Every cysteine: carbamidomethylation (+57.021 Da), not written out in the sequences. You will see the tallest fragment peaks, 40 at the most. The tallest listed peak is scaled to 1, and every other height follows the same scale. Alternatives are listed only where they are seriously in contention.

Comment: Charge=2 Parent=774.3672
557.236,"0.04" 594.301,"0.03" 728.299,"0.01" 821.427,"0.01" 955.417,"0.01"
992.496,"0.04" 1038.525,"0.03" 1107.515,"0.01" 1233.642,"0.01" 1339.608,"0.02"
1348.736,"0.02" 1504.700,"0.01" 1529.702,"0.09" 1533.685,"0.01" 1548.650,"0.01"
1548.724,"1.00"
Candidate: HVTM(ox)AGNNLGFTGGR
Certainty: toss-up, 60%
Could also be: another sequence or form - toss-up, 40%
Measured neutral mass: 1546.720 Da
Matched peaks: 594.30 (y6) | 821.43 (y8) | 992.50 (y10)

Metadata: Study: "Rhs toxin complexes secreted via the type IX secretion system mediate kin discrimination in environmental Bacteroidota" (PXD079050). The biological material was derived from Chryseobacterium nematophagum. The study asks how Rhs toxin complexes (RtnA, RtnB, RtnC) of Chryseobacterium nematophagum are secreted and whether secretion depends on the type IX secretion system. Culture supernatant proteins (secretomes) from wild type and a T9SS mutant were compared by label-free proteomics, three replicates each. Conditions of this sample: material: culture supernatant (secreted proteins); genotype: wild type; time: overnight culture; extract: TCA precipitation. The protease here was trypsin. The peptides were measured on timsTOF HT.